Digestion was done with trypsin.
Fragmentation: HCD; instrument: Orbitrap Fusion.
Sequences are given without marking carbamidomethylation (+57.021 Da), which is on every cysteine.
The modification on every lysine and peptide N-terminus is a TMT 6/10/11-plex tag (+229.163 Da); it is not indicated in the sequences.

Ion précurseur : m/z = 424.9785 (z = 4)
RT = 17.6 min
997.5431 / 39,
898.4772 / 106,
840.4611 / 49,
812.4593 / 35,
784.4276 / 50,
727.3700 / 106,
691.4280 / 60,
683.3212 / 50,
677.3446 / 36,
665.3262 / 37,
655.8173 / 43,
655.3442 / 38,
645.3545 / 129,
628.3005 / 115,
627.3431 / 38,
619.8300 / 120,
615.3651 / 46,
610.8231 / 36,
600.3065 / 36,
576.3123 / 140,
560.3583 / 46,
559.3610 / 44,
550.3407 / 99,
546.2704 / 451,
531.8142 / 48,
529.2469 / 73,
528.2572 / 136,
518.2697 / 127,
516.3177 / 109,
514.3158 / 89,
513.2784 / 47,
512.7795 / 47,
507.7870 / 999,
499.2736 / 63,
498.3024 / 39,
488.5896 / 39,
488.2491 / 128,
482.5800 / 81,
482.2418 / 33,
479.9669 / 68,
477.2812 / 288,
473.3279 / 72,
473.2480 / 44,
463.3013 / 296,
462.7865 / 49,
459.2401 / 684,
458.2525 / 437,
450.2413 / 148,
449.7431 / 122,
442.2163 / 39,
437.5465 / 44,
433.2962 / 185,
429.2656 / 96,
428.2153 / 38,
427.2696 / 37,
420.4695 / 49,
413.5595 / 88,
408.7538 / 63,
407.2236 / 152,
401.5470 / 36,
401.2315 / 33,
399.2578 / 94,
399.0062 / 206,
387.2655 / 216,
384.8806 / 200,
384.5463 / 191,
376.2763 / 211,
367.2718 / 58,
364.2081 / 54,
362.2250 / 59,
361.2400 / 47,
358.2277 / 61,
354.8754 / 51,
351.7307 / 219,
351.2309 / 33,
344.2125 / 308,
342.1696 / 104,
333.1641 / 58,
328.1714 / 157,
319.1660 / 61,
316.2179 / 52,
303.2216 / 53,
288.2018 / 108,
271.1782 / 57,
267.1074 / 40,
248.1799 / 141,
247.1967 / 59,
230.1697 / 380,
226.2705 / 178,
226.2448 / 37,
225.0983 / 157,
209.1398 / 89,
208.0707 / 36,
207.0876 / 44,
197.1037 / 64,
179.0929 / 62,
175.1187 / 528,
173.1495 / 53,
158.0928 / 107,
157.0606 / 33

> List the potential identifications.
NN(deam)SHVNREEVIR (very likely)

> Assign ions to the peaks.
y1-NH3+ 158.0928 | y1+ 175.1187 | int SH-CO 197.1037 | int SH-H2O 207.0876 | int SH 225.0983 | intact tag 230.1697 | y2-NH3+ 271.1782 | y2+ 288.2018 | a1+ 316.2179 | b4-H2O++ 333.1641 | b4++ 342.1696 | b1+ 344.2125 | y9+++ 384.5463 | y9+++ M+1 384.8806 | y6++ 401.2315 | y10+++ 413.5595 | b9+++ 437.5465 | b2-NH3+ 442.2163 | y7-NH3++ 449.7431 | y7++ 458.2525 | b2+ 459.2401 | y4-H2O+ 498.3024 | y8-NH3++ 499.2736 | y8++ 507.7870 | y4+ 516.3177 | b3-H2O+ 528.2572 | b3-NH3+ 529.2469 | b3+ 546.2704 | y9++ 576.3123 | y10-H2O++ 610.8231 | y10++ 619.8300 | y5-H2O+ 627.3431 | y5+ 645.3545 | b9++ 655.8173 | y11++ 677.3446 | y6-NH3+ 784.4276 | y7-NH3+ 898.4772 | y8-NH3+ 997.5431

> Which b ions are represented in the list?
b1, b2, b3, b4 and b9.

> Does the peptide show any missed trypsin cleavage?
1 found, after R7.

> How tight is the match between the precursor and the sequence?
Calculation gives m/z 424.9787, hence an error of -0.4 ppm.